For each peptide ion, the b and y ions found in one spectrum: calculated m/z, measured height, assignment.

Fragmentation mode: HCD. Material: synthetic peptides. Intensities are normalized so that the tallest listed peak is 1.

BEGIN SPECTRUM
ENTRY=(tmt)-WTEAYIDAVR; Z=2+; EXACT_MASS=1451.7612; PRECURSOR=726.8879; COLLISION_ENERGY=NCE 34
Product m/z	Height	Annotation
175.1190	0.450	y1
274.1874	0.030	y2
345.2245	1.000	y3
416.2495	0.260	b1
460.2514	0.040	y4
517.2972	0.080	b2
573.3355	0.020	y5
646.3398	0.170	b3
717.3769	0.250	b4
736.3988	0.050	y6
807.4359	0.130	y7
880.4402	0.220	b5
936.4785	0.060	y8
993.5243	0.060	b6
1037.5262	0.200	y9
1108.5513	0.330	b7
1179.5884	0.100	b8
1278.6567	0.070	b9
END SPECTRUM

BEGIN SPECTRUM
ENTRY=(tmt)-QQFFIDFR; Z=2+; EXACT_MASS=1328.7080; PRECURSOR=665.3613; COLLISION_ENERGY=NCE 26
Product m/z	Height	Annotation
175.1190	0.040	y1
322.1874	1.000	y2
358.2288	0.040	b1
486.2874	0.030	b2
633.3558	0.040	b3
780.4242	0.050	b4
844.4352	0.020	y6
893.5082	0.040	b5
972.4938	0.030	y7
1008.5352	0.850	b6
1155.6036	0.020	b7
END SPECTRUM

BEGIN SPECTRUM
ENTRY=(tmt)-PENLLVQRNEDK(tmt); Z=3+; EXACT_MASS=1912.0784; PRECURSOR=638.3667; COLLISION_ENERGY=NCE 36
Product m/z	Height	Annotation
246.1550	0.640	y2++
367.6977	0.020	y4++
376.2757	1.000	y1
445.7483	0.060	y5++
456.2656	0.240	b2
491.3027	0.310	y2
509.7776	0.060	y6++
559.3118	0.060	y7++
570.3085	0.450	b3
590.3560	0.180	b8++
615.8538	0.120	y8++
620.3453	0.170	y3
647.3774	0.050	b9++
672.3959	0.090	y9++
683.3926	0.670	b4
711.8987	0.150	b10++
729.4173	0.280	y10++
734.3882	0.390	y4
769.4122	0.820	b11++
793.9386	0.100	y11++
796.4766	0.620	b5
895.5450	0.300	b6
1018.5479	0.030	y6
1023.6036	0.090	b7
1179.7047	0.020	b8
1230.7003	0.040	y8
1586.8700	0.020	y11
END SPECTRUM

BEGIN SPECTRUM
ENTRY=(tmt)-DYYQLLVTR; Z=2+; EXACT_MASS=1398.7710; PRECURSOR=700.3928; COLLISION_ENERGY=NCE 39
Product m/z	Height	Annotation
175.1190	0.870	y1
276.1666	0.130	y2
345.1971	0.610	b1
365.2345	0.040	y6++
375.2350	0.110	y3
488.3191	0.110	y4
508.2605	0.430	b2
601.4032	0.130	y5
671.3238	0.440	b3
729.4617	0.130	y6
799.3824	1.000	b4
892.5251	0.230	y7
912.4664	0.810	b5
1025.5505	0.450	b6
1055.5884	0.560	y8
1124.6189	0.100	b7
1225.6666	0.080	b8
END SPECTRUM